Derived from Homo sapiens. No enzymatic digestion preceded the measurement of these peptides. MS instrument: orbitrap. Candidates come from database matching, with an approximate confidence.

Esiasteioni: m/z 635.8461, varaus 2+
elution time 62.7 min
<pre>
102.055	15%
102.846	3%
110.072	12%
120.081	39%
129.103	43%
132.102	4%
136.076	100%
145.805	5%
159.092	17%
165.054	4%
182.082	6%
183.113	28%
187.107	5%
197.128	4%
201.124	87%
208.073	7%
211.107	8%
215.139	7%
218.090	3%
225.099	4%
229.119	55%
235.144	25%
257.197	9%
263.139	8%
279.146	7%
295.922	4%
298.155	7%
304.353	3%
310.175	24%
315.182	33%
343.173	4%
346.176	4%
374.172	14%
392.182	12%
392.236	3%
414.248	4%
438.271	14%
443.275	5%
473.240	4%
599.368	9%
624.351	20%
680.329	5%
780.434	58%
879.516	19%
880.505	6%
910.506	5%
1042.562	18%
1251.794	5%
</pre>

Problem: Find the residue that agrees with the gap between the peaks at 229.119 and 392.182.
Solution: The gap equals 163.063 and corresponds to tyrosine (Y), which has a residue mass of 163.063.

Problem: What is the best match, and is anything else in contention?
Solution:
#1 EVYVGVWKKY	99%

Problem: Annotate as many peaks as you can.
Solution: 136.076 is imm(Y), 201.124 is a2, 780.434 is y6, 229.119 is b2, 315.182 is int WK, 235.144 is int VY-CO, 310.175 is y2, 624.351 is y4, 879.516 is y7, 1042.562 is y8, 159.092 is imm(W), 102.055 is a1, 438.271 is y3, 374.172 is b3-H2O, 392.182 is b3, 257.197 is int KK, 263.139 is int VY, 211.107 is b2-H2O, 182.082 is y1, 443.275 is int WKK, 473.240 is b4-H2O, 414.248 is int VWK

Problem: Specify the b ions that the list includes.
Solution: b2 and b3.

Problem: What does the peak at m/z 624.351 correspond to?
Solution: m/z 624.351, ion y4, the last 4 residues (WKKY), charge 1+.